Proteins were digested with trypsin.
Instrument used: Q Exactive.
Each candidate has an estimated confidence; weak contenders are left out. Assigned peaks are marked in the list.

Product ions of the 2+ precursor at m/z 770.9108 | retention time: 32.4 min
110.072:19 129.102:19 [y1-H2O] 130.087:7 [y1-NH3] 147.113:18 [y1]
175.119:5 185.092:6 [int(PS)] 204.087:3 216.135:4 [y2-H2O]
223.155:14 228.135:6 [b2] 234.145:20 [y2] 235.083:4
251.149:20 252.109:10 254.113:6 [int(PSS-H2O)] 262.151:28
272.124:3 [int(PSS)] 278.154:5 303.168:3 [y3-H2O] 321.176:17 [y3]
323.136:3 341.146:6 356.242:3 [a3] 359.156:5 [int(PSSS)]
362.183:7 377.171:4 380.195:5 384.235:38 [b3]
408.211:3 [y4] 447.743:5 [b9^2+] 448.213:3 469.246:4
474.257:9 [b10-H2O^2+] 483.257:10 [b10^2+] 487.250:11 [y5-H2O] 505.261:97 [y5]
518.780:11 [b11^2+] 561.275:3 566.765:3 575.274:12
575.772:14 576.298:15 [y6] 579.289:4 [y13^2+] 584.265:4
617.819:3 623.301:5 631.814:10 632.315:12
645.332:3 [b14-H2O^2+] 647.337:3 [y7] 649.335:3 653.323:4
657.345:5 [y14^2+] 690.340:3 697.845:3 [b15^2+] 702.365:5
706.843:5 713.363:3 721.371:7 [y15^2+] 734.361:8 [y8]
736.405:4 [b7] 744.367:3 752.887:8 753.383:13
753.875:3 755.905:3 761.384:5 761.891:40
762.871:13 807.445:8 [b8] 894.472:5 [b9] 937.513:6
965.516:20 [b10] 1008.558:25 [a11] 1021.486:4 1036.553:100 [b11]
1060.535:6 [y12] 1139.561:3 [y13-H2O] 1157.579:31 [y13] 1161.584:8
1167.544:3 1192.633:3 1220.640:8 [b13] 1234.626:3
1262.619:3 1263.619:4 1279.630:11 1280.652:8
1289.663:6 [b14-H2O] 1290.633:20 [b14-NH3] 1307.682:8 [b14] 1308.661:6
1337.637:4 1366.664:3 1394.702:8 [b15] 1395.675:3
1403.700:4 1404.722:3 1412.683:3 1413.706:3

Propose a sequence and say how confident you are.
VQRPPSAASAAPSSSK (99%)

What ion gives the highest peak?
The peak at m/z 1036.553 is the ion b11, which here means the first 11 residues (VQRPPSAASAA), charge 1+.